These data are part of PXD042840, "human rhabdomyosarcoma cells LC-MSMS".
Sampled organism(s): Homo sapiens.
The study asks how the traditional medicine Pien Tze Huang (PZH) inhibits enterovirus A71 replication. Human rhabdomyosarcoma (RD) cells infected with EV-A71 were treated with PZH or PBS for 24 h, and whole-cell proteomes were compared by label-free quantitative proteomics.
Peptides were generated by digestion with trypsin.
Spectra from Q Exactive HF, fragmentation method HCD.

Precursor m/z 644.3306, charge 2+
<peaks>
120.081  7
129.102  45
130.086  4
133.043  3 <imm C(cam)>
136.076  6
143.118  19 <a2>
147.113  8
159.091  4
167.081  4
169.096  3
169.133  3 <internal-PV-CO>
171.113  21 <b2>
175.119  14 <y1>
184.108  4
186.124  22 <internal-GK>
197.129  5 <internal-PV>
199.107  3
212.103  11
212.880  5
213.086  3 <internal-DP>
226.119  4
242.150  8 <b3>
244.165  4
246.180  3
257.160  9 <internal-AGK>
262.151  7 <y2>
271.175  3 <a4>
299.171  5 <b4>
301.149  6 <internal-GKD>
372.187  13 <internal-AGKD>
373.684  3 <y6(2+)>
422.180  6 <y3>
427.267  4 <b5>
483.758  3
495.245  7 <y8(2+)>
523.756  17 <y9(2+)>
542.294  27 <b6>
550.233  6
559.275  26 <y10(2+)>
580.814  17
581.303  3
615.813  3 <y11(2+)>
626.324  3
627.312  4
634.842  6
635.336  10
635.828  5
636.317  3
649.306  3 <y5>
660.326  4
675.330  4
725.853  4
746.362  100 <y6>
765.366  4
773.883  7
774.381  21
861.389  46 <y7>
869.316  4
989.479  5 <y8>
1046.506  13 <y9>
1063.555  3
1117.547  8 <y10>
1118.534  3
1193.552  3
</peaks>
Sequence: GLAGKDPVQC(cam)SR
Estimated probability: 0.99
Lower-ranked matches: none found
Matched intensity: 64%; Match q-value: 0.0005; Species: Homo sapiens; Measured neutral mass: 1286.647 Da; Peptide ends: one end was not made by the enzyme